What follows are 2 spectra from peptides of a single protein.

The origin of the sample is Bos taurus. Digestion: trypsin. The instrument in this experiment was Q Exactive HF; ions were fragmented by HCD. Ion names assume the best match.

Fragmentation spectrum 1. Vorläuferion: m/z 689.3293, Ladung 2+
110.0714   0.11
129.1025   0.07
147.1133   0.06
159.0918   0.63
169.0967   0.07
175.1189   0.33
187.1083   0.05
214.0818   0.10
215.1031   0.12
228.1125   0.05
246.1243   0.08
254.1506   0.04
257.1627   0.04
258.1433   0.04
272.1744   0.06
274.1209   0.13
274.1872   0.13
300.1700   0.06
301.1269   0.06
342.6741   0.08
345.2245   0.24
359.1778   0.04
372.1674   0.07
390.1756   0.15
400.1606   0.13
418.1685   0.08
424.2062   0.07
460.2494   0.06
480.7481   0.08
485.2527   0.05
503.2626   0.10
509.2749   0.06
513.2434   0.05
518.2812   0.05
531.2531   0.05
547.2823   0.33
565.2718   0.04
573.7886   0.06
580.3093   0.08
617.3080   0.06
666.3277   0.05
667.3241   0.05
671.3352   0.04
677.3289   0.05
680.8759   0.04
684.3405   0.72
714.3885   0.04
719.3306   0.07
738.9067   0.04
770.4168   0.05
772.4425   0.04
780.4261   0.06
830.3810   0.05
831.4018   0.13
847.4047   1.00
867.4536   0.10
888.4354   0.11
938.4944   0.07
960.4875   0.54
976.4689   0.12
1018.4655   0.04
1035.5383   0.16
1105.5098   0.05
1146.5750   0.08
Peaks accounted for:
ion	m/z
y1	175.1189
y2	274.1872
y3	345.2245
y4	460.2494
y5	547.2823
y6	684.3405
y6++	342.6741
y7	847.4047
y7++	424.2062
y8	960.4875
y8++	480.7481
y9	1146.5750
y9++	573.7886
y10++	617.3080
b4	418.1685
b5	531.2531
y2-NH3	257.1627
y6-H2O	666.3277
y7-NH3	830.3810
y9-NH3++	565.2718
b3-H2O	214.0818
b4-H2O	400.1606
b5-H2O	513.2434
a4	390.1756
a5	503.2626
internal-SW-CO	246.1243
internal-WL-CO	272.1744
internal-SW	274.1209
internal-WL	300.1700
internal-YH	301.1269
immonium H	110.0714
immonium W	159.0918
Best match: GSSWLYHSDAVR
Reliability: 99%
Lower-ranked matches: n/a
Probably mixed in: VDEPASSLAAYQK, charge 2, m/z 689.84; its peaks: y1 147.1133, b2 215.1031, y4 509.2749, y5 580.3093, y7 780.4261, y8 867.4536, y9 938.4944

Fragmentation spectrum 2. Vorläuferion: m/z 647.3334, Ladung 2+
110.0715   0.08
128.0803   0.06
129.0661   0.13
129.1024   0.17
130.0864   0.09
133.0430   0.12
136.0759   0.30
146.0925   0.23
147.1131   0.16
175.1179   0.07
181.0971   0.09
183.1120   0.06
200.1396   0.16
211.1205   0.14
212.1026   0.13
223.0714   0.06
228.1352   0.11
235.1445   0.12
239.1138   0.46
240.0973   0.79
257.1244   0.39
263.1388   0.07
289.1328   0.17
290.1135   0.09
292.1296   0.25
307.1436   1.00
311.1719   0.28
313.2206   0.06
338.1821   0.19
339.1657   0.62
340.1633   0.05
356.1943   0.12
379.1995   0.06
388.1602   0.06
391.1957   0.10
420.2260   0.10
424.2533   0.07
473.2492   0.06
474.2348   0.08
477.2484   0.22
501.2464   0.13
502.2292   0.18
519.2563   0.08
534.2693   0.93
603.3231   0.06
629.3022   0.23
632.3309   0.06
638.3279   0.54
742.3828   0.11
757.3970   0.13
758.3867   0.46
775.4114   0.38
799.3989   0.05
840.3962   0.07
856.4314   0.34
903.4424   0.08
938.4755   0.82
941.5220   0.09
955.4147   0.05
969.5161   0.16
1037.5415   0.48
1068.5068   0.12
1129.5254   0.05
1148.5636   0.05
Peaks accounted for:
ion	m/z
y1	147.1131
y2	307.1436
y3	420.2260
y4	477.2484
y5	534.2693
y7	775.4114
y8	938.4755
y9	1037.5415
b2	257.1244
b3	356.1943
b4	519.2563
y1-H2O	129.1024
y1-NH3	130.0864
y2-H2O	289.1328
y2-NH3	290.1135
y7-NH3	758.3867
b2-H2O	239.1138
b2-NH3	240.0973
b3-H2O	338.1821
b3-NH3	339.1657
b4-H2O	501.2464
b4-NH3	502.2292
b5-H2O	629.3022
b6-H2O	742.3828
b8-H2O	856.4314
b9-H2O	969.5161
parent-H2O++	638.3279
internal-QV-CO	200.1396
internal-QV	228.1352
internal-VY-CO	235.1445
internal-VY	263.1388
internal-YQ	292.1296
internal-QVY	391.1957
immonium C(cam)	133.0430
immonium Y	136.0759
Best match: QQVYQLGGIC[Carbamidomethyl]K
Reliability: 99%
Lower-ranked matches: n/a

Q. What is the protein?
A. Plakophilin-1 (PKP1, Q28161).

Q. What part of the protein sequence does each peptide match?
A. QQVYQLGGICK (282-292), GSSWLYHSDAVR (519-530).

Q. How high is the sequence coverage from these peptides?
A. Sequence coverage is 3% (23 of 727 residues).